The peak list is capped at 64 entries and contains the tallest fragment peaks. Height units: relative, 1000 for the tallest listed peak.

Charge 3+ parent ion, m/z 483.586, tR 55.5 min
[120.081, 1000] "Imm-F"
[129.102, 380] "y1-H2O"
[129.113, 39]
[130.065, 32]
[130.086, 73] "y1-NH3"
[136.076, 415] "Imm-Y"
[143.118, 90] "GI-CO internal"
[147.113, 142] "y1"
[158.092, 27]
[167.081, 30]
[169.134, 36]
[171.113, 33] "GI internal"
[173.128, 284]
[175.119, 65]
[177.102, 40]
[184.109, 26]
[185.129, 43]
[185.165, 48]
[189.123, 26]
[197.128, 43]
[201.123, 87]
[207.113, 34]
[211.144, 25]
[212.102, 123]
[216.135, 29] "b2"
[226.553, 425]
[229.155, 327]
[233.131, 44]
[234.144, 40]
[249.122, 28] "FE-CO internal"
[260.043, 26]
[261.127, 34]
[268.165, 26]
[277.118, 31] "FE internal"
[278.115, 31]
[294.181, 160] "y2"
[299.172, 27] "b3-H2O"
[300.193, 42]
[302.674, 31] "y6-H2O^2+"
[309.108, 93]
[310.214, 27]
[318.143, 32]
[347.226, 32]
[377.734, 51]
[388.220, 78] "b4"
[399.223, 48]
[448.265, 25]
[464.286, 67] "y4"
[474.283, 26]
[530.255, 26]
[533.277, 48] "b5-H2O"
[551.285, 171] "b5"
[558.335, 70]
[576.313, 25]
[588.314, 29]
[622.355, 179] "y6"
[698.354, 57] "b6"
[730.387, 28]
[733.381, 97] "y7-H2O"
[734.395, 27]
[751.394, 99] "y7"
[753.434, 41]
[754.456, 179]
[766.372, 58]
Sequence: KSTAYFEGTGIFK, 0.99
Mods: none
Formula: C68H101N15O20
Monoisotopic mass: 1447.7347 Da
Neutral mass: 1447.736 Da

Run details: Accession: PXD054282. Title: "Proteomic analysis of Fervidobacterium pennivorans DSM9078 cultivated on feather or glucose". Species of origin: Fervidobacterium pennivorans DSM 9078. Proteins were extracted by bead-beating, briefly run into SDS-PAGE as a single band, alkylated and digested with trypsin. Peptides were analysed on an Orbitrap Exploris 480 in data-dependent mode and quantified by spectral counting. Protease used: trypsin. Note that the instrument was Orbitrap Exploris 480.